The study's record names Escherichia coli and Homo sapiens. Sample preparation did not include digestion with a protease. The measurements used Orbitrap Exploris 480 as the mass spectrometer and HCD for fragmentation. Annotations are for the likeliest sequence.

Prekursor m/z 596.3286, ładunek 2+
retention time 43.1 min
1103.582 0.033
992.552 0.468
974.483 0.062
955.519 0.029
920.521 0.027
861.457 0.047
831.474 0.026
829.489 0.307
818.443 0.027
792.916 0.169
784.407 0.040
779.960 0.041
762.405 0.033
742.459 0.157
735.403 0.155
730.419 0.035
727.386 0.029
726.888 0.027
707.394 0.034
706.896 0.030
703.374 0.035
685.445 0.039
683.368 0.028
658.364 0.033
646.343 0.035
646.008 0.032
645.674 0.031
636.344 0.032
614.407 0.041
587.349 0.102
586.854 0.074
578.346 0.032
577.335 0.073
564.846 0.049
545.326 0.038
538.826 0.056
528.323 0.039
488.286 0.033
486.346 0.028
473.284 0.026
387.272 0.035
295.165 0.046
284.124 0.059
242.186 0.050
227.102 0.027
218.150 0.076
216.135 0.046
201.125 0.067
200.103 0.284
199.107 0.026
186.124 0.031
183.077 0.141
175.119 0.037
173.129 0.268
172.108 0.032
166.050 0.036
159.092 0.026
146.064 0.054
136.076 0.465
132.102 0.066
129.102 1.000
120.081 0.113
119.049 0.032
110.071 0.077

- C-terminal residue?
  L/I, leucine or isoleucine.

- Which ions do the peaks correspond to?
  y9 at 992.552 | Imm-Y at 136.076 | y8 at 829.489 | b2 at 200.103 | y7 at 742.459 | b2-NH3 at 183.077 | y1 at 132.102 | y3 at 387.272 | y10-NH3 at 1103.582 | a2 at 172.108 | y4 at 486.346

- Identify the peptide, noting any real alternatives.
  * AQYSGAQVRVL: 99%

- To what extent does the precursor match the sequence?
  The error is +1.6 ppm, given a calculated m/z of 596.3277.